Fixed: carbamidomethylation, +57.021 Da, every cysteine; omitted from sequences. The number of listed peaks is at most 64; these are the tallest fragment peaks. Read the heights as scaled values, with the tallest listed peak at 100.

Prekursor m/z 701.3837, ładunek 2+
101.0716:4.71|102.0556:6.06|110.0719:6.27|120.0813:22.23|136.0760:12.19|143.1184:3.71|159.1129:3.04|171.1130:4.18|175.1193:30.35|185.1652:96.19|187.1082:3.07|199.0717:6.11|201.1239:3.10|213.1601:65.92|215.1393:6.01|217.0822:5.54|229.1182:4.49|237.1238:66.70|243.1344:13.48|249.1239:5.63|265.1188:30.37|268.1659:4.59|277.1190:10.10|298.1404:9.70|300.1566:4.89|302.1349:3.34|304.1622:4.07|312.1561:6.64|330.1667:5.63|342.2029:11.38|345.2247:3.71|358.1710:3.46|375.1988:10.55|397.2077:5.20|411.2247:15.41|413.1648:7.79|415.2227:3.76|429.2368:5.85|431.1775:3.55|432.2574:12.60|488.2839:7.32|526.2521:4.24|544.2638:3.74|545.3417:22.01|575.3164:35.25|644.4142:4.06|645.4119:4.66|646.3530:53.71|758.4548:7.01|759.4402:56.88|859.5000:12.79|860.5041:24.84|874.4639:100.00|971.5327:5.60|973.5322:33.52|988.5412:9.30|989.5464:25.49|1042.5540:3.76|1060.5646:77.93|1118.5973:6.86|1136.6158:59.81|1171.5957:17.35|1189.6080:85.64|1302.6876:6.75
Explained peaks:
- 175.1193: y(1) +R
- 304.1622: y(2) +E
- 375.1988: y(3) +A
- 488.2839: y(4) +I
- 575.3164: y(5) +S
- 646.3530: y(6) +A
- 759.4402: y(7) +L
- 874.4639: y(8) +D
- 973.5322: y(9) +V
- 1060.5646: y(10) +S
- 1189.6080: y(11) +E
- 1302.6876: y(12) +L
- 213.1601: b(2) +VL
- 342.2029: b(3) +E
- 429.2368: b(4) +S
- 358.1710: y(3)-NH3
- 1042.5540: y(10)-H2O
- 1171.5957: y(11)-H2O
- 411.2247: b(4)-H2O
- 185.1652: a(2)
- 159.1129: int(SV-CO)
- 187.1082: int(SV)
- 199.0717: int(ES-H2O)
- 201.1239: int(SI)
- 215.1393: int(LE-CO)
- 217.0822: int(ES)
- 229.1182: int(DL)
- 243.1344: int(LE)
- 300.1566: int(DLA)
- 302.1349: int(SVD)
- 312.1561: int(LES-H2O)
- 330.1667: int(LES)
- 415.2227: int(SVDL)
- 431.1775: int(ESVD)
- 102.0556: E immonium
Top hit: VLESVDLASIAER, near certain, 99%
Calculated monoisotopic mass: 1400.7511 Da; Error: +1.2 ppm; Matched intensity: 67%; Bond coverage: 12 of 12; Source protein: Adenylosuccinate lyase (purB, A0ABY3ZEC3); Location: 62-74; Species: Streptomyces rimosus; Precursor neutral mass: 1400.753 Da; Order not shown by the fragments: none

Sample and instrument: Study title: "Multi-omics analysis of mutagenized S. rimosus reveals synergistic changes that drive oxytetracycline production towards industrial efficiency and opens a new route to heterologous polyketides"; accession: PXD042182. The sample is from Streptomyces rimosus subsp. rimosus. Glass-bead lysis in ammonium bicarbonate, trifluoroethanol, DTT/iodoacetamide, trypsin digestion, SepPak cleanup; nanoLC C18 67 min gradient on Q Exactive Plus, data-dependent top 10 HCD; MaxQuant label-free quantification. Sample conditions: material: cells. The enzyme used for digestion was trypsin. Processing: isotope clusters collapsed and converted to charge 1; other peaks left as measured.